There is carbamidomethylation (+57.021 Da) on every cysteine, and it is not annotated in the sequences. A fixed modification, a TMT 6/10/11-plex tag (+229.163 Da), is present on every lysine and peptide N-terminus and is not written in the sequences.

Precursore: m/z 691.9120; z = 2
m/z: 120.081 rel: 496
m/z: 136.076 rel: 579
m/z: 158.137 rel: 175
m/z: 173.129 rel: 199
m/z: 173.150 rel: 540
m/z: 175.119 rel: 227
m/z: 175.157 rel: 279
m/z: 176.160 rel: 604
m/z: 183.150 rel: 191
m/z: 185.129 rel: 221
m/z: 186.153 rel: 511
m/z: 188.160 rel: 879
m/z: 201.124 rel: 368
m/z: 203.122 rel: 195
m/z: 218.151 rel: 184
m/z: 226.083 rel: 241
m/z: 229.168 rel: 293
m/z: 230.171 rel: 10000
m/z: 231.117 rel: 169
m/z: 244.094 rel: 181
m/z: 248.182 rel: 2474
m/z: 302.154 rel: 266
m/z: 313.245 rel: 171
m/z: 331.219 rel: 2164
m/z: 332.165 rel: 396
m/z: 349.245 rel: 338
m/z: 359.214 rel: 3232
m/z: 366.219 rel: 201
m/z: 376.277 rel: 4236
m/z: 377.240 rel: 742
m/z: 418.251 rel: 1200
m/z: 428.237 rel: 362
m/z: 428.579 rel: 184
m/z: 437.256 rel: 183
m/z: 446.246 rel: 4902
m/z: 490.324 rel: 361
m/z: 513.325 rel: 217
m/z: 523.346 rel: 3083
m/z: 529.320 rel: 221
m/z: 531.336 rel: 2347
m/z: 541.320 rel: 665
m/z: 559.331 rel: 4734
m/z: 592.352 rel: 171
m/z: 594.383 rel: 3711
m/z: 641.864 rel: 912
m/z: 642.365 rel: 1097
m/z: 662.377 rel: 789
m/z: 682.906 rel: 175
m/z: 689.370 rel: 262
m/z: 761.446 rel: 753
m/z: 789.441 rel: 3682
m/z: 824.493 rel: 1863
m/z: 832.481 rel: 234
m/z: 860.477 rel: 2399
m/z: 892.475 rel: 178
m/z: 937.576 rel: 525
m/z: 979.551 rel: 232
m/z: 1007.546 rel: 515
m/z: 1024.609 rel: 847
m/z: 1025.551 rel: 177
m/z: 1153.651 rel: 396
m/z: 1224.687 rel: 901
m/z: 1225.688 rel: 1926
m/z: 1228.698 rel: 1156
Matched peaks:
y1	376.277
y2	523.346
y3	594.383
y5	824.493
y6	937.576
y7	1024.609
b1	359.214
b2	446.246
b3	559.331
b5	789.441
b6	860.477
b7	1007.546
b2-H2O	428.237
b3-H2O	541.320
a1	331.219
a2	418.251
a3	531.336
a5	761.446
a6	832.481
a7	979.551
prec-H2O²⁺	682.906
int(SI-CO)	173.129
int(SI)	201.124
int(MV-CO)	203.122
int(MV)	231.117
int(MVA)	302.154
int(SIM)	332.165
immonium F	120.081
tag ion	230.171
Assignment: ESIMVAFK - 99%
Mods: only the fixed ones | Molecular formula: C58[13C]8H109N11[15N]2O16S | Mass error: +3.6 ppm | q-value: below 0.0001

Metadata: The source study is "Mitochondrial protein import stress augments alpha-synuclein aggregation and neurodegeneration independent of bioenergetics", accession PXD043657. Sample source (organism): Mus musculus. Proteolytic enzyme: trypsin. Tandem mass spectra were obtained on Orbitrap Fusion Lumos.